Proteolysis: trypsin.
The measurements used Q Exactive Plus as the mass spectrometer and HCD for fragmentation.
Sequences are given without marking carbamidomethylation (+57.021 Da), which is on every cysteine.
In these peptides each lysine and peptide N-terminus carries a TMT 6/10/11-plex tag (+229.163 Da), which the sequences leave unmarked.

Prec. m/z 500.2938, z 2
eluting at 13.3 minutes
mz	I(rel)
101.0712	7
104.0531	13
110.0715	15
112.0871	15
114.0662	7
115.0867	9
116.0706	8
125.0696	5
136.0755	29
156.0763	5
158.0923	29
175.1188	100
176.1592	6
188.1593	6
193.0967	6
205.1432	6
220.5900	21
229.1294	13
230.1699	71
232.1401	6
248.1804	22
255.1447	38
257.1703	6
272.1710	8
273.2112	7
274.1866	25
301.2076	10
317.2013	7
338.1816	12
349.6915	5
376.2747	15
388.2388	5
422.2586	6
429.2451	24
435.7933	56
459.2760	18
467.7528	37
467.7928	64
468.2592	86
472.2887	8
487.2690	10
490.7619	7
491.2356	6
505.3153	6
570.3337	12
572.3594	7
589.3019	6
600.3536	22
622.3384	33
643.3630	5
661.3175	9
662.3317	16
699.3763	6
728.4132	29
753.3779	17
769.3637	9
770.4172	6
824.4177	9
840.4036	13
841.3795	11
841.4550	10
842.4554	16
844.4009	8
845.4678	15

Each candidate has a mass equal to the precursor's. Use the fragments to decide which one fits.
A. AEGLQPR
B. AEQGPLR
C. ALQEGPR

A, namely AEGLQPR.

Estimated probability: 0.99
What each peak is:
mz,ion
101.0712,Imm-Q
112.0871,Imm-R-NH3
158.0923,y1-NH3
175.1188,y1
230.1699,tag ion
255.1447,y2-NH3
272.1710,y2
273.2112,a1
301.2076,b1
459.2760,a3
487.2690,b3
570.3337,y5
572.3594,a4
600.3536,b4
699.3763,y6
728.4132,b5